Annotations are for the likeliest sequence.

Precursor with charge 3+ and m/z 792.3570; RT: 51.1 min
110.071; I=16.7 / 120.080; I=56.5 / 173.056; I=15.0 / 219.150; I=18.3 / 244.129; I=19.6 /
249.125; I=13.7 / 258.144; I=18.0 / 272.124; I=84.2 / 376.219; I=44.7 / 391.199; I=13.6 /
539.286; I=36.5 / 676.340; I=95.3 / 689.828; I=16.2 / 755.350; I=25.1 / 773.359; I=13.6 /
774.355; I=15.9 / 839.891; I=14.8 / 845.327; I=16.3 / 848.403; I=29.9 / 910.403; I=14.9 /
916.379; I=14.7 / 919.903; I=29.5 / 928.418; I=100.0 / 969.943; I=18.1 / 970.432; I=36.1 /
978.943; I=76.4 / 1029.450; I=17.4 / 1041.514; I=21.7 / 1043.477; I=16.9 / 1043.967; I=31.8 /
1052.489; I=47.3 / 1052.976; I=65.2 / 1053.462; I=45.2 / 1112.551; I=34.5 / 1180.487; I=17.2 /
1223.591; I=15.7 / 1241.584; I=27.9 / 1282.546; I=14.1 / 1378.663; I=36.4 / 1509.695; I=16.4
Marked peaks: 376.219 y3, 539.286 y4, 676.340 y5, 928.418 y7, 1041.514 y8, 1112.551 y9, 1241.584 y10, 1378.663 y11, 689.828 y11++, 1509.695 y12, 755.350 y12++, 848.403 y14++, 978.943 y16++, 1052.489 y17++, 173.056 b2, 272.124 b3, 258.144 y2-NH3, 773.359 y6-H2O, 774.355 y6-NH3, 910.403 y7-H2O, 1223.591 y10-H2O, 839.891 y14-NH3++, 919.903 y15-NH3++, 969.943 y16-H2O++, 970.432 y16-NH3++, 1043.477 y17-H2O++, 1043.967 y17-NH3++, 244.129 a3, 249.125 int(FT), 110.071 imm. H, 120.080 imm. F
Suggested sequence: GDVFTC[+57.0215]SVMHEALHN[+0.9840]HYTQK
ID confidence: 95%
Could also be: -
PTMs: carbamidomethylation on C6 and deamidation on N15; Elemental formula: C102H151N29O33S2; Monoisotopic mass: 2374.0471 Da; Error: +0.9 ppm; Intensity explained: 82%; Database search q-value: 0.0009; Precursor neutral mass: 2374.049 Da

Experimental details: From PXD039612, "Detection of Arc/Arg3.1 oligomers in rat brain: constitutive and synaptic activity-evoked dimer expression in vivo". Derived from Rattus norvegicus. Digestion: trypsin. The peptide ions were fragmented by HCD; the mass spectrometer was Orbitrap Exploris 480.